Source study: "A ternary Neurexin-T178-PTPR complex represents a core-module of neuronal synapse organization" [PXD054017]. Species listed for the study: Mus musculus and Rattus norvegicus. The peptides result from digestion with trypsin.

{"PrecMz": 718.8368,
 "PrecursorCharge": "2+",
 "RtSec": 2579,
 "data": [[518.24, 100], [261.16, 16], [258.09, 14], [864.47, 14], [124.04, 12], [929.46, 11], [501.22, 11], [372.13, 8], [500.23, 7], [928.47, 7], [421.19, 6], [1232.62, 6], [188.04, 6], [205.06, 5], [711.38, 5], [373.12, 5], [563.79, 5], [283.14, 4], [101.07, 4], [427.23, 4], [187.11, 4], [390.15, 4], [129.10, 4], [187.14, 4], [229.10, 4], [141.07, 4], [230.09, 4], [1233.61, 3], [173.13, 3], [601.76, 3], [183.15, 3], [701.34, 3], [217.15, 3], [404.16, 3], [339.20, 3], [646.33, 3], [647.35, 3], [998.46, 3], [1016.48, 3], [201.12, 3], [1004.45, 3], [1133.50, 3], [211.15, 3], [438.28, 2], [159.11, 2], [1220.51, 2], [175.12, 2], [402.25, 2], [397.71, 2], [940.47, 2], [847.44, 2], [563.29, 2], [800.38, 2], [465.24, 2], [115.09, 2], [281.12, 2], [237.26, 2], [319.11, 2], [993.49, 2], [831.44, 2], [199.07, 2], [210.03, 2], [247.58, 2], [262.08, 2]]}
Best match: GM[+15.9949]GGSAERLEESVV
Certainty: probable
Lower-ranked matches: none
PTMs: oxidation on M2; Theoretical neutral mass: 1435.6613 Da; Error: -1.6 ppm; Backbone bonds with an ion: 6 of 13; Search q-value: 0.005; Protein: Leucine-rich repeat and fibronectin type-III domain-containing protein 4 (Lrfn4, D4ABX8); Residues: 623-636; Taxon: Rattus norvegicus; Residues whose order the peaks leave open: G1-M2, S5-E10
Matched peaks: y12 at 1232.62 | b2 at 205.06 | b2-CH4SO at 141.07 | b12-H2O^2+ at 601.76 | y2 at 217.15 | b10 at 1004.45 | b11 at 1133.50 | b12 at 1220.51 | b4 at 319.11 | b3 at 262.08